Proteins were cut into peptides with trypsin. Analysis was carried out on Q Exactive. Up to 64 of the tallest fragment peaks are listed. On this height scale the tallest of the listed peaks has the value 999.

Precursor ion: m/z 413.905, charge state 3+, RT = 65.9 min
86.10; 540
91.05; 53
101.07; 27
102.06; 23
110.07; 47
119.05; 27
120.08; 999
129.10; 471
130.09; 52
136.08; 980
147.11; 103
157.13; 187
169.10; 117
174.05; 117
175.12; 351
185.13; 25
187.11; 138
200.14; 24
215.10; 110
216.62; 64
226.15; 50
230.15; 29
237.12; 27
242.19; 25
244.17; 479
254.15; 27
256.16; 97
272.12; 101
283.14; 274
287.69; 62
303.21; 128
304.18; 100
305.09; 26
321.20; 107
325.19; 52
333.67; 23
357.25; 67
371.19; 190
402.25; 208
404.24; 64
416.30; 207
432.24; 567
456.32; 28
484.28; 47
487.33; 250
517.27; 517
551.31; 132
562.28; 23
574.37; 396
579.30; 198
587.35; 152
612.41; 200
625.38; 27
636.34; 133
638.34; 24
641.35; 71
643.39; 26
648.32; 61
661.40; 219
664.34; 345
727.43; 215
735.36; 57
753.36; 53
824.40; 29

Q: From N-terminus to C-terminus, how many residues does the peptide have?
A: Residues: 10.

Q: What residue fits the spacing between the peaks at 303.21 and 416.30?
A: Observed 113.09, residue mass 113.08, matched to leucine or isoleucine (L/I).

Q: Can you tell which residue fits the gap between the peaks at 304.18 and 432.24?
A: Delta = 128.06; match: glutamine (Q) (residue mass 128.06).

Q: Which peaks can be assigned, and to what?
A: 120.08 [imm(F)], 432.24 [b3], 86.10 [imm(L/I)], 574.37 [y5], 175.12 [y1], 487.33 [y4], 661.40 [y6], 416.30 [y3], 579.30 [b4], 157.13 [internal-AL-CO], 551.31 [a4], 303.21 [y2], 304.18 [b2], 216.62 [b3 2+], 404.24 [a3], 287.69 [y5 2+], 648.32 [b5-H2O], 735.36 [b6-H2O], 753.36 [b6], 824.40 [b7], 101.07 [imm(Q)], 643.39 [y6-H2O], 185.13 [internal-AL], 242.19 [internal-LK], 200.14 [y3-NH3 2+], 333.67 [b5 2+]

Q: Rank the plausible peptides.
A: RFQFSSALKR
ID confidence: confident, 99%
Not ruled out: none close
Apparently also in the isolation window: VDGVVIPK (2+), giving 147.11 [y1], 215.10 [b2], 244.17 [y2], 272.12 [b3], 357.25 [y3], 371.19 [b4], 612.41 [y6], 727.43 [y7]